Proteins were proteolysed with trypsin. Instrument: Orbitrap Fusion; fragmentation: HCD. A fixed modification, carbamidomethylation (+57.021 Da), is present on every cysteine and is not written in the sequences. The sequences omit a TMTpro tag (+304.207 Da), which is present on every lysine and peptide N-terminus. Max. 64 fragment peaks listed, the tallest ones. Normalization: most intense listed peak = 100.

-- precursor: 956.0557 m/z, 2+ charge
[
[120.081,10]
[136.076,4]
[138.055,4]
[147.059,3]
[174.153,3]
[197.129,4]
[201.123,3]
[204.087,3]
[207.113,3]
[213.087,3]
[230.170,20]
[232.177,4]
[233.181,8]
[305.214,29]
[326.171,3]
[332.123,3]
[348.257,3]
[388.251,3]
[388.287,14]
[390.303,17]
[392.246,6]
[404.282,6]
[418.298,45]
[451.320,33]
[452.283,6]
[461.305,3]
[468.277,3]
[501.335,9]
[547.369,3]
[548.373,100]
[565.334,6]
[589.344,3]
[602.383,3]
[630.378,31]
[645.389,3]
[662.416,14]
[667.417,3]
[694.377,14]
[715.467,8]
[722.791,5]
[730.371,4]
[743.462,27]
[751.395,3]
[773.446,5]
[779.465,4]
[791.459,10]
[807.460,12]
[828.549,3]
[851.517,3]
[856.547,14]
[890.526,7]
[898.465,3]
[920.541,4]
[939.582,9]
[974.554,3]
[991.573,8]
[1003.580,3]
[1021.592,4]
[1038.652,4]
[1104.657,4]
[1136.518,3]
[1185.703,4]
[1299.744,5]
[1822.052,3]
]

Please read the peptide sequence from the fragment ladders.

Precursor m/z 956.0557 at 2+ works out to 1910.097 Da neutral mass.

y ladder, read from the C-terminal end, beginning with water plus a proton (19.018):
y1 451.320: +432.302 = K(+304.21)
y2 548.373: +97.053 = P
y3 662.416: +114.043 = N
y4 791.459: +129.043 = E
y5 890.526: +99.067 = V
y6 991.573: +101.047 = T
y7 1104.657: +113.084 = L/I
Taking the last y ion from MH+ leaves 806.45 = residues left unassigned

b ladder, read from the N-terminal end, beginning with a proton (1.007):
b1 418.298: +417.291 = L/I with the terminal +304.21
b2 565.334: +147.036 = M(+15.99)
b3 694.377: +129.043 = E
b4 807.460: +113.083 = L/I
b5 920.541: +113.081 = L/I
b6 1021.592: +101.051 = T

The spectrum matches LM(ox)EIITVENPK, whose calculated mass is 1910.104 Da. The mass differences alone cannot distinguish L from I.

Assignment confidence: 0.99
Assignments:
| m/z | ion |
|---|---|
| 201.123 | TV internal |
| 305.214 | intact tag |
| 390.303 | a1+ |
| 418.298 | b1+ |
| 451.320 | y1+ |
| 501.335 | b2-CH4SO+ |
| 548.373 | y2+ |
| 565.334 | b2+ |
| 630.378 | b3-CH4SO+ |
| 645.389 | y3-NH3+ |
| 662.416 | y3+ |
| 694.377 | b3+ |
| 743.462 | b4-CH4SO+ |
| 773.446 | y4-H2O+ |
| 779.465 | a4+ |
| 791.459 | y4+ |
| 807.460 | b4+ |
| 856.547 | b5-CH4SO+ |
| 890.526 | y5+ |
| 920.541 | b5+ |
| 974.554 | y6-NH3+ |
| 991.573 | y6+ |
| 1003.580 | b6-H2O+ |
| 1021.592 | b6+ |
| 1104.657 | y7+ |
| 1185.703 | b8-CH4SO+ |
| 1299.744 | b9-CH4SO+ |